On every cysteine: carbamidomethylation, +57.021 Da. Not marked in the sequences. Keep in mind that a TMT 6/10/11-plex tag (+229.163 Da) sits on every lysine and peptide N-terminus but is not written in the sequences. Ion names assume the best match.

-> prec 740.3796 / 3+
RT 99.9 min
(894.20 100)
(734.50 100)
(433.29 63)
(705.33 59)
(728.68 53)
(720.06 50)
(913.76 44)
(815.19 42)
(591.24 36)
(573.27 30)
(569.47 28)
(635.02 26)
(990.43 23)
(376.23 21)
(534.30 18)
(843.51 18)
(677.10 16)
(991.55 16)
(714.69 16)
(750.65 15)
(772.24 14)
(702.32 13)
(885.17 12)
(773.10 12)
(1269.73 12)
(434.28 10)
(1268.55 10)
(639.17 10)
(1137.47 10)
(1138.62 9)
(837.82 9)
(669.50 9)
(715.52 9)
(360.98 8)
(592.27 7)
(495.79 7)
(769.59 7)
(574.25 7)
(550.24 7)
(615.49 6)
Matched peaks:
376.23	y1 +K
433.29	y2 +G
534.30	y3 +T
615.49	y9++
990.43	b7
495.79	b7++
1137.47	b8 +F
569.47	b8++
1268.55	b9 +M
635.02	b9++
714.69	b10++ +C
843.51	b13++ +AEG
894.20	b14++ +T
573.27	b3-H2O or y4-H2O
591.24	y4 or b3
702.32	b4-H2O or y5-H2O
720.06	y5 or b4
750.65	y12++ or b11++
815.19	y13++ or b12++
734.50	precursor-H2O+++
434.28	y2 iso1
991.55	b7 iso1
Top candidate: VVYENGVFMCAEGTGK 99%
Molecular formula: C92[13C]8H157N21[15N]2O29S2 | Calculated mass: 2218.1168 Da | Precursor mass error: +0.1 ppm | Share of listed intensity explained: 69% | Bonds covered: 7 of 15 | Protein: Dihydropyrimidinase-related protein 5 (Dpysl5, Q9EQF6) | Species: Mus musculus | Order not fixed by the main ion series: V1-V7, A11-G13

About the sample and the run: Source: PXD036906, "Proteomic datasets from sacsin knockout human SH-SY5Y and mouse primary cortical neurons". The sample comes from Mus musculus. Proteolysis: trypsin. The peptide ions were fragmented by CID. MS2 resolution: low (0.5 m/z tolerance).